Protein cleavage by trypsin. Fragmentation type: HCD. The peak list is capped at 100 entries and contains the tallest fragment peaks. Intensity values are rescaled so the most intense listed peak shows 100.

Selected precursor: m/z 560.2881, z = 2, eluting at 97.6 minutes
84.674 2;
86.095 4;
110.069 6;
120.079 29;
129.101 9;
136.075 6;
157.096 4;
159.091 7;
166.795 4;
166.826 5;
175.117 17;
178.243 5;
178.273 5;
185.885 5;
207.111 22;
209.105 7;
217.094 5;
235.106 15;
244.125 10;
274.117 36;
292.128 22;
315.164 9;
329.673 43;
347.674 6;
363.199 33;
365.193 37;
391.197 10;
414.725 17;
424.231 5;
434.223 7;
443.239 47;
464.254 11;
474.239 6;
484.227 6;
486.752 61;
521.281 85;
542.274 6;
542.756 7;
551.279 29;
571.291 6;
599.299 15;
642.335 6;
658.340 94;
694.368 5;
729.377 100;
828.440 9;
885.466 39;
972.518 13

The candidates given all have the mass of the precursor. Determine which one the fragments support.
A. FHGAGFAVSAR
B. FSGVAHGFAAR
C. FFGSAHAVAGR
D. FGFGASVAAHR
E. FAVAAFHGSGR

Answer: B, FSGVAHGFAAR.

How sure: 99%
Marked peaks:
- 110.069: Imm-H
- 120.079: Imm-F
- 129.101: internal-GV-28
- 157.096: internal-GV
- 175.117: y1
- 207.111: a2
- 217.094: b2-18
- 235.106: b2
- 274.117: b3-18
- 292.128: b3
- 315.164: internal-SGVA
- 329.673: y6^2+
- 363.199: a4
- 365.193: y7^2+
- 391.197: b4
- 414.725: y8^2+
- 443.239: y9^2+
- 464.254: y4
- 486.752: y10^2+
- 521.281: y5
- 551.279: prec-18^2+
- 599.299: b6
- 658.340: y6
- 729.377: y7
- 828.440: y8
- 885.466: y9
- 972.518: y10